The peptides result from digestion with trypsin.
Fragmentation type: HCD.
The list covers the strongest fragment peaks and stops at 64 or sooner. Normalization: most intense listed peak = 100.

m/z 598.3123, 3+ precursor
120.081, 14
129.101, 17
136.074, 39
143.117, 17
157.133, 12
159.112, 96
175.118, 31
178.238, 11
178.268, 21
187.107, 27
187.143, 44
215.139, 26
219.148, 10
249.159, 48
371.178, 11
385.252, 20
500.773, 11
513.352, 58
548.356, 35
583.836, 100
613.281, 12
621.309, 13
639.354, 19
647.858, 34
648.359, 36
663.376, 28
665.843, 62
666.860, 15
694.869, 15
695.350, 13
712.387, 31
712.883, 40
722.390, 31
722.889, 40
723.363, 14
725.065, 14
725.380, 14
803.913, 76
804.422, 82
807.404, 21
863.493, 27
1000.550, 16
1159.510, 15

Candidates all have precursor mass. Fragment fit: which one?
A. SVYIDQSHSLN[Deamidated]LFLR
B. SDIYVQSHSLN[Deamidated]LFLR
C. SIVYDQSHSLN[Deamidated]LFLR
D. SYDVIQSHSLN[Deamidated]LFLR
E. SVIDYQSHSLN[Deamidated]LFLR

Chosen: A (SVYIDQSHSLN[Deamidated]LFLR).

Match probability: 99%
Explained peaks:
m/z 120.081: immonium F
m/z 136.074: immonium Y
m/z 159.112: a2
m/z 175.118: y1
m/z 187.107: b2
m/z 500.773: y8++
m/z 548.356: y4
m/z 663.376: y5
m/z 665.843: y11++
m/z 722.390: y12++
m/z 722.889: y12++ iso1
m/z 803.913: y13++
m/z 804.422: y13++ iso1
m/z 863.493: y7
m/z 1000.550: y8